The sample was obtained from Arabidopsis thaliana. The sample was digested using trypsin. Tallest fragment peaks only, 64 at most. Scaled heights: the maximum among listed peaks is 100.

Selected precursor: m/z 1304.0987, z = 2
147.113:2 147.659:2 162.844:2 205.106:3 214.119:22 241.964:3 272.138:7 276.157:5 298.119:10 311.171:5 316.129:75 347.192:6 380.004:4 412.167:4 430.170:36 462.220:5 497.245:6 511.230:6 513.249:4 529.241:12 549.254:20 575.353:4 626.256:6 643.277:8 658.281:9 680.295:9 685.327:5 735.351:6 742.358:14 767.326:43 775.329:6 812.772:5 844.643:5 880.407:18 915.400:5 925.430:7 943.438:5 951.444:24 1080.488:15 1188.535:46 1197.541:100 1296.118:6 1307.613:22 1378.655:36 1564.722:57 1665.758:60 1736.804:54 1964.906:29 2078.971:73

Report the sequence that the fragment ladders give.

Precursor record: m/z 1304.0987 | charge 2+ | neutral mass 2606.183 Da.

The y series goes from the C-terminus, and its starting value is water plus a proton (19.018):
y1 147.113: +128.095 = K
y2 276.157: +129.044 = E
y3 347.192: +71.035 = A
y4 462.220: +115.028 = D
y5 549.254: +87.034 = S
y6 680.295: +131.041 = M
y7 767.326: +87.031 = S
y8 880.407: +113.081 = L/I
y9 951.444: +71.037 = A
y10 1080.488: +129.044 = E
y12 1307.613: +227.125 = a gap that could be A + R, or L/I + N, or Q + V
y13 1378.655: +71.042 = A
y? 1564.722: +186.067 = a gap that could be W, or A + D, or E + G
y? 1665.758: +101.036 = T
y? 1736.804: +71.046 = A
y? 1964.906: +228.102 = a gap that could be D + L/I, or E + V, or M + P, or N + N
Last y -> MH+ (whole peptide): 642.28 = a gap that this step does not resolve

Series: b; read from: N-terminus; start: a proton (1.007):
b2 214.119: +213.112 = a gap that could be G + R, or N + V
b3 311.171: +97.052 = P
b? 529.241: +218.070 = a gap that could be A + M(+15.99), or M + S
b? 643.277: +114.036 = N
b? 742.358: +99.081 = V

b 742.358 plus y 1736.804 differs from the neutral mass plus two protons by 129.04 = E

Result: [213.112 Da]P[218.070 Da]NVEAT[186.067 Da]A[227.125 Da]EALSMSDAEK, incomplete where a mass is shown. I and L are not distinguished.

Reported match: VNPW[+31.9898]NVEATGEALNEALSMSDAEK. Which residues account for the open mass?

213.112: VN, 213.111 by calculation
218.070: W[+31.9898], 218.069 by calculation
186.067: GE, 186.064 by calculation
227.125: LN, 227.127 by calculation
Total: 2606.181 Da calculated, 2606.183 Da from the precursor.

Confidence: 90%
Annotation: 147.11 y1; 214.12 b2; 276.16 y2; 311.17 b3; 316.13 int(PW[+31.9898]); 347.19 y3; 430.17 int(NPW[+31.9898]); 462.22 y4; 511.23 b4-18; 529.24 b4; 549.25 y5; 626.26 b5-17; 643.28 b5; 658.28 int(PW[+31.9898]NVE); 680.30 y6; 742.36 b6; 767.33 y7; 880.41 y8; 951.44 y9; 1080.49 y10; 1188.54 y22-18^2; 1197.54 y22^2; 1307.61 y12; 1378.66 y13; 1564.72 y15; 1665.76 y16; 1736.80 y17; 1964.91 y19; 2078.97 y20